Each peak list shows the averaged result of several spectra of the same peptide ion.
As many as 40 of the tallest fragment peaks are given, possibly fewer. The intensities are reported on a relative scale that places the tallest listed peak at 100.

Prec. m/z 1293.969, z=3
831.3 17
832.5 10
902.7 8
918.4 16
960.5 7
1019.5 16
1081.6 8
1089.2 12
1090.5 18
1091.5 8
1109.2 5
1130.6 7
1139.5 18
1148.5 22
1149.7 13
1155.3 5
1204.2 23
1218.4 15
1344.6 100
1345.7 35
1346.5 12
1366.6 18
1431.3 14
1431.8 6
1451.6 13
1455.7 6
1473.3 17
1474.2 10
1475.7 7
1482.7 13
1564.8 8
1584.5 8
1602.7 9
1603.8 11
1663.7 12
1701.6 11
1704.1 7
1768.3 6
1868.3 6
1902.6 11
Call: LDLHGILVVEQAYIVEEQEVEEPVETSPEEEAEK
Confidence in the match: good, 90%
Mods: none | Elemental formula: C170H267N39O64 | Intensity explained: 71%
Ions assigned:
- y7, 831.3
- y8, 918.4
- b9, 960.5
- y9, 1019.5
- b19++, 1090.5
- y19++, 1109.2
- b20++, 1139.5
- y10, 1148.5
- y10 13C, 1149.7
- b21++, 1204.2
- y12, 1344.6
- y12 13C, 1345.7
- b24++, 1366.6
- b25++, 1431.3
- b13 or y25-H2O++, 1451.6
- y13-H2O, 1455.7
- b14, 1564.8
- y14-H2O, 1584.5
- y14, 1602.7
- y14 13C, 1603.8
- b15 or y29-H2O++, 1663.7
- y15 or y30++, 1701.6

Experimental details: This sample is of Schizosaccharomyces pombe origin. Peptides were fragmented with CID. Low-resolution MS/MS; allow 0.5 m/z on fragment masses.